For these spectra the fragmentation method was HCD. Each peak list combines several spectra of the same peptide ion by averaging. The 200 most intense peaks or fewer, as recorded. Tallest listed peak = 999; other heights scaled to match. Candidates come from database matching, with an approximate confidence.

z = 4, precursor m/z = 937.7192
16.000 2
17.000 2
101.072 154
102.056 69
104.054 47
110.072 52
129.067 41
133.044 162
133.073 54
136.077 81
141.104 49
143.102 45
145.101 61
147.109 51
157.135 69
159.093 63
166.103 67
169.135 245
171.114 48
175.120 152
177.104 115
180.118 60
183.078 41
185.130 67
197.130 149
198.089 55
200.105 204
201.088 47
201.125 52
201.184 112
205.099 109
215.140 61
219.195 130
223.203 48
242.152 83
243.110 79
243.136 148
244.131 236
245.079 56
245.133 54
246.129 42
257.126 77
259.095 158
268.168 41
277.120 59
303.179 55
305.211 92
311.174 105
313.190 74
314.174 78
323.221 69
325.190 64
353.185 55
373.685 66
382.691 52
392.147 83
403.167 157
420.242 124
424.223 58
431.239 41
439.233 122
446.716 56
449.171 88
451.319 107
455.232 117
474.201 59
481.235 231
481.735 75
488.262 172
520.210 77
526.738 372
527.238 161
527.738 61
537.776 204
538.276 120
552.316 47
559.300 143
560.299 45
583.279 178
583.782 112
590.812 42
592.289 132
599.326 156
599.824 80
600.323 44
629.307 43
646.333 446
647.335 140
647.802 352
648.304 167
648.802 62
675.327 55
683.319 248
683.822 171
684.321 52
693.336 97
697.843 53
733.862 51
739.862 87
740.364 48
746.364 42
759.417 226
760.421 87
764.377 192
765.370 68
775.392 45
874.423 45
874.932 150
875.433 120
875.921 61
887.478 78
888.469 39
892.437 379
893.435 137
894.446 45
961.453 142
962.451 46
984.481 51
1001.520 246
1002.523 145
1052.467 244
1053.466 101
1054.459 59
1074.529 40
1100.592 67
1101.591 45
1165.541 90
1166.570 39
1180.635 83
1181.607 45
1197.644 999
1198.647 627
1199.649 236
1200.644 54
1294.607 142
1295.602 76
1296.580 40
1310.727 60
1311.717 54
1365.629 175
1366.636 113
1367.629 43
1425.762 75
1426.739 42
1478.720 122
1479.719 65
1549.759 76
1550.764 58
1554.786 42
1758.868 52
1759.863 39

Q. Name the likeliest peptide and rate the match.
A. [iTRAQ8plex]-DGDTAQC[Carbamidomethyl]LEALAQAGLAGFEDIPVNQLSAGQQR
Confidence in the match: 0.99

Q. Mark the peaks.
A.
- 101.07: Imm-Q
- 102.06: Imm-E
- 129.07: int(AG)
- 133.04: Imm-C(cam)
- 157.14: int(AL-CO)
- 169.14: int(PV-CO)
- 171.11: int(GL)
- 175.12: y(1)
- 177.10: int(GF-CO)
- 183.08: int(EA-H2O)
- 185.13: int(AL)
- 197.13: int(PV)
- 200.11: int(AQ)
- 201.09: int(EA)
- 201.13: int(LS)
- 205.10: int(GF)
- 215.14: int(LE-CO)
- 242.15: int(QL)
- 243.11: int(NQ)
- 243.14: int(LE)
- 245.08: int(ED)
- 257.13: int(QQ)
- 277.12: int(FE)
- 303.18: y(2)
- 305.21: intact tag
- 311.17: int(PVN)
- 313.19: int(LAQ)
- 314.17: int(LEA)
- 392.15: int(FED)
- 403.17: int(C[Carbamidomethyl]LE)
- 420.24: b(1)
- 431.24: y(3)
- 439.23: int(PVNQ)
- 449.17: int(GFED)
- 474.20: int(C[Carbamidomethyl]LEA)
- 488.26: y(4)
- 552.32: int(PVNQL)
- 559.30: y(5)
- 560.30: y(5) M+1
- 590.81: y(11)-NH3^2
- 592.29: b(3)
- 599.33: y(11)^2
- 599.82: y(11)^2 M+1
- 600.32: y(11)^2 M+2
- 629.31: y(6)-NH3
- 646.33: y(6)
- 647.34: y(6) M+1
- 675.33: b(4)-H2O
- 693.34: b(4)
- 746.36: b(5)-H2O
- 759.42: y(7)
- 760.42: y(7) M+1
- 764.38: b(5)
- 765.37: b(5) M+1
- 874.42: b(6)-H2O
- 887.48: y(8)
- 888.47: y(8) M+1
- 892.44: b(6)
- 893.44: b(6) M+1
- 894.45: b(6) M+2
- 984.48: y(9)-NH3
- 1001.52: y(9)
- 1002.52: y(9) M+1
- 1052.47: b(7)
- 1053.47: b(7) M+1
- 1054.46: b(7) M+2
- 1100.59: y(10)
- 1101.59: y(10) M+1
- 1165.54: b(8)
- 1180.64: y(11)-NH3
- 1197.64: y(11)
- 1198.65: y(11) M+1
- 1199.65: y(11) M+2
- 1200.64: y(11) M+3
- 1294.61: b(9)
- 1295.60: b(9) M+1
- 1310.73: y(12)
- 1311.72: y(12) M+1
- 1365.63: b(10)
- 1366.64: b(10) M+1
- 1367.63: b(10) M+2
- 1425.76: y(13)
- 1478.72: b(11)
- 1479.72: b(11) M+1
- 1549.76: b(12)
- 1550.76: b(12) M+1
- 1554.79: y(14)
- 1758.87: y(16)
- 1759.86: y(16) M+1

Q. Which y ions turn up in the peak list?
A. y1, y2, y3, y4, y5, y6, y7, y8, y9, y10, y11, y12, y13, y14 and y16.

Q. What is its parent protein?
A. Cytochrome c biogenesis ATP-binding export protein CcmA (ccmA, P33931), residues 103 to 135.